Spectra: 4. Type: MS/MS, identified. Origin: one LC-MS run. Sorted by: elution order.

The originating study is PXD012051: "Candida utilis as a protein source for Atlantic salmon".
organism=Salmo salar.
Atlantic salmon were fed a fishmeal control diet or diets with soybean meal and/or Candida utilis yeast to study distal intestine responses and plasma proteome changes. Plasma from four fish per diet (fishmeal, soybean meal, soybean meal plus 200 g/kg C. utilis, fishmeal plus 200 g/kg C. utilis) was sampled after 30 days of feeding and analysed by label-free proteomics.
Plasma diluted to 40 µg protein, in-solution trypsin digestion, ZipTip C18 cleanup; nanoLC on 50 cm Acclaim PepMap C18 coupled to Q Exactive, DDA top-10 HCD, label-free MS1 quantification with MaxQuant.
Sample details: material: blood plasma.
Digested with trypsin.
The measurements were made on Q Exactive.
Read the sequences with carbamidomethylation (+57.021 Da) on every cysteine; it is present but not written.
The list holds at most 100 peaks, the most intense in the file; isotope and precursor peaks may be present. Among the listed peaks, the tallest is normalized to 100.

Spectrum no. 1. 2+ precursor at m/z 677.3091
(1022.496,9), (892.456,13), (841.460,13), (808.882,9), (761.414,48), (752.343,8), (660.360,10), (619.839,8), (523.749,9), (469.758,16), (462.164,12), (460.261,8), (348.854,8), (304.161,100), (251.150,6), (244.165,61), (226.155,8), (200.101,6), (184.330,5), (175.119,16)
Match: MSNEMTIKDER
Reliability: 0.99
Error: -2.1 ppm; Explained intensity: 53%; Cleavages seen: 5 of 10; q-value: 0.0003; Species: Salmo salar; Stretches of unproven order: M1-E4, I7-D9
Peak assignments: 175.119 = y1; 304.161 = y2; 660.360 = y5; 761.414 = y6; 892.456 = y7; 462.164 = b4

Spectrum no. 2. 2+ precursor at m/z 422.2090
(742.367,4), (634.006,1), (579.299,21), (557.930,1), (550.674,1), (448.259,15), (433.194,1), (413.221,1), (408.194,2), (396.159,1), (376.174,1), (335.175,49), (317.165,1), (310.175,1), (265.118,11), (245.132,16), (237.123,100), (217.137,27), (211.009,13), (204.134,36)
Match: TYMIMGK
Reliability: 0.99
Error: +0.5 ppm; Explained intensity: 95%; Cleavages seen: 5 of 6; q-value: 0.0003; Stretches of unproven order: G6-K7
Peak assignments: 204.134 = y2; 335.175 = y3; 448.259 = y4; 579.299 = y5; 742.367 = y6; 265.118 = b2; 396.159 = b3; 317.165 = y3-H2O; 237.123 = a2; 217.137 = int(MI-CO); 245.132 = int(MI); 376.174 = int(MIM); 408.194 = int(YMI); 433.194 = int(MIMG)

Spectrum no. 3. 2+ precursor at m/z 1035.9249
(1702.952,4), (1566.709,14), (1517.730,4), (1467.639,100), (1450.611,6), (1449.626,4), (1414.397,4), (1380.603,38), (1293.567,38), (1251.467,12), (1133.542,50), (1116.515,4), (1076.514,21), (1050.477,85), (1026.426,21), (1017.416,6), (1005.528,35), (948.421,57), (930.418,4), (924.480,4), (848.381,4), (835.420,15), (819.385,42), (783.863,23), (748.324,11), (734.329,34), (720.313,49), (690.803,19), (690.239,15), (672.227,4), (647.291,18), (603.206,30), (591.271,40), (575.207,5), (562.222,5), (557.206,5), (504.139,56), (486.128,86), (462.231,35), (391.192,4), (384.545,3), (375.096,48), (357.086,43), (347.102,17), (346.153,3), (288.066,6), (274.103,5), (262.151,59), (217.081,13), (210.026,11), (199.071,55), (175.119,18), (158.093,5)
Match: CLGSEGSSCGQEVEEAESR
Reliability: 0.90
Error: +4.2 ppm; Explained intensity: 25%; Cleavages seen: 8 of 18; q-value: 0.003; Species: Salmo salar; Stretches of unproven order: C1-Q11
Peak assignments: 175.119 = y1; 262.151 = y2; 391.192 = y3; 462.231 = y4; 591.271 = y5; 720.313 = y6; 819.385 = y7; 948.421 = y8; 158.093 = y1-NH3; 930.418 = y8-H2O; 274.103 = int(GSE)

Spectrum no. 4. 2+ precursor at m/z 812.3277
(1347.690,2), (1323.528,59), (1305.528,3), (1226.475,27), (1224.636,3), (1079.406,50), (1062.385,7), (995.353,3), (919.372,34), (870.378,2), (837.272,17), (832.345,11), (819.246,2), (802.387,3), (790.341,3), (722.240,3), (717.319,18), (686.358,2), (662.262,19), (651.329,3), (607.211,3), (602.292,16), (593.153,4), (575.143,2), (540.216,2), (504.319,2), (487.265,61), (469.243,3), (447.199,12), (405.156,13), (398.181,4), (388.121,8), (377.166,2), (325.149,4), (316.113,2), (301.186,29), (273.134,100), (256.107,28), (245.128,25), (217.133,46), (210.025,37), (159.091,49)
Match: NWPFCSDDDWGPK
Reliability: 0.99
Error: -3.2 ppm; Explained intensity: 79%; Cleavages seen: 9 of 12; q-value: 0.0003; Species: Salmo salar; Stretches of unproven order: N1-W2, G11-K13
Peak assignments: 301.186 = y3; 487.265 = y4; 602.292 = y5; 717.319 = y6; 832.345 = y7; 919.372 = y8; 1079.406 = y9; 1226.475 = y10; 1323.528 = y11; 662.262 = y11²⁺; 398.181 = b3; 1062.385 = y9-NH3; 1305.528 = y11-H2O; 273.134 = a2; 217.133 = int(PF-CO); 245.128 = int(PF); 405.156 = int(PFC); 722.240 = int(PFCSDD); 159.091 = imm W